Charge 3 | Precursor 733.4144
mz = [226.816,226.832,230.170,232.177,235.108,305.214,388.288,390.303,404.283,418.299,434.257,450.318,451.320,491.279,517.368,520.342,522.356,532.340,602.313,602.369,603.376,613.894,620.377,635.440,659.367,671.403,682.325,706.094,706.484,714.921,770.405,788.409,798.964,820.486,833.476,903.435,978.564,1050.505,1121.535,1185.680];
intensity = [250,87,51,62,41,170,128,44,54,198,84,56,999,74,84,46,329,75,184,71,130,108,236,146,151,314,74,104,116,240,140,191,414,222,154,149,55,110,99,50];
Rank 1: (tmtpro)-IVNYK(tmtpro)DSPAC(triox)K(tmtpro) (90%)
Elemental formula: C78[13C]21H163N17[15N]6O29S | Mass error: -0.9 ppm | Intensity explained: 46% | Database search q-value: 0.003 | Residues the ladder does not order: N3-K5, P8-A9
Assignments: [(451.320, "y1+ +K(tmtpro)"), (602.313, "y2+ +C(triox)"), (770.405, "y4+ +PA"), (418.299, "b1+ +(tmtpro)-I"), (517.368, "b2+ +V"), (613.894, "b5++ +NYK(tmtpro)"), (671.403, "b6++ +D"), (714.921, "b7++ +S"), (798.964, "b9++ +PA"), (390.303, "a1+"), (305.214, "intact tag")]

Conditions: Cleaved with trypsin. For these measurements the instrument was Orbitrap Fusion Lumos.